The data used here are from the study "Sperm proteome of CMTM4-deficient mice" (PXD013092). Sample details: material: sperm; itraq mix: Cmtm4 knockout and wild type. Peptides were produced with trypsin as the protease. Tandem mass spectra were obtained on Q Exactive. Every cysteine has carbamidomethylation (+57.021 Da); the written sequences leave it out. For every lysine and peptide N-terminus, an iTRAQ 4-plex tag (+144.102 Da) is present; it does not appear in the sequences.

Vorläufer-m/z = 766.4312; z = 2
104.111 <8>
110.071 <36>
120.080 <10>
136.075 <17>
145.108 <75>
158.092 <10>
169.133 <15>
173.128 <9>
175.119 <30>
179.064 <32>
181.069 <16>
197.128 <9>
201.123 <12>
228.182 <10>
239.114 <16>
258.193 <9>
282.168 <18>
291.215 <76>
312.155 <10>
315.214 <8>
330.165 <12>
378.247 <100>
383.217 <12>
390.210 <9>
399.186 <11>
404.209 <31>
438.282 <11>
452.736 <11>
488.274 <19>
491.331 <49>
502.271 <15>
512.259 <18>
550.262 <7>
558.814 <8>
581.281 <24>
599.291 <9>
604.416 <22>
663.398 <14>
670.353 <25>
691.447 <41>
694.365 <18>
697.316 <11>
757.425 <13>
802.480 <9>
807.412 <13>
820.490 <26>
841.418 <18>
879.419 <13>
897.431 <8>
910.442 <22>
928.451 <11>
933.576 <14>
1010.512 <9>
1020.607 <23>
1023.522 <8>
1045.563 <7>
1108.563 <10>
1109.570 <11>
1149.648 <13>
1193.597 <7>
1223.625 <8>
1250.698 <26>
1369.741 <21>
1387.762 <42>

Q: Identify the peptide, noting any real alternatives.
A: HTESLESLLSK
Confidence: 99%
Runners-up: none

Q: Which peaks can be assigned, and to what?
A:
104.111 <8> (none)
110.071 <36> (imm. H)
120.080 <10> (none)
136.075 <17> (none)
145.108 <75> (whole tag)
158.092 <10> (none)
169.133 <15> (none)
173.128 <9> (int. SL-CO)
175.119 <30> (none)
179.064 <32> (none)
181.069 <16> (none)
197.128 <9> (none)
201.123 <12> (int. SL)
228.182 <10> (none)
239.114 <16> (none)
258.193 <9> (none)
282.168 <18> (b1)
291.215 <76> (y1)
312.155 <10> (int. ESL-H2O)
315.214 <8> (none)
330.165 <12> (int. ESL)
378.247 <100> (y2)
383.217 <12> (b2)
390.210 <9> (none)
399.186 <11> (none)
404.209 <31> (none)
438.282 <11> (none)
452.736 <11> (none)
488.274 <19> (none)
491.331 <49> (y3)
502.271 <15> (none)
512.259 <18> (b3)
550.262 <7> (none)
558.814 <8> (none)
581.281 <24> (b4-H2O)
599.291 <9> (b4)
604.416 <22> (y4)
663.398 <14> (none)
670.353 <25> (none)
691.447 <41> (y5)
694.365 <18> (b5-H2O)
697.316 <11> (none)
757.425 <13> (precursor-H2O++)
802.480 <9> (y6-H2O)
807.412 <13> (none)
820.490 <26> (y6)
841.418 <18> (b6)
879.419 <13> (none)
897.431 <8> (none)
910.442 <22> (b7-H2O)
928.451 <11> (b7)
933.576 <14> (y7)
1010.512 <9> (none)
1020.607 <23> (y8)
1023.522 <8> (b8-H2O)
1045.563 <7> (none)
1108.563 <10> (none)
1109.570 <11> (none)
1149.648 <13> (y9)
1193.597 <7> (none)
1223.625 <8> (none)
1250.698 <26> (y10)
1369.741 <21> (none)
1387.762 <42> (none)

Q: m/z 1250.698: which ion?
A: It is y10 at m/z 1250.698: the last 10 residues (TESLESLLSK), charge 1+.

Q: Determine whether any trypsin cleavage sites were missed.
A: None were missed.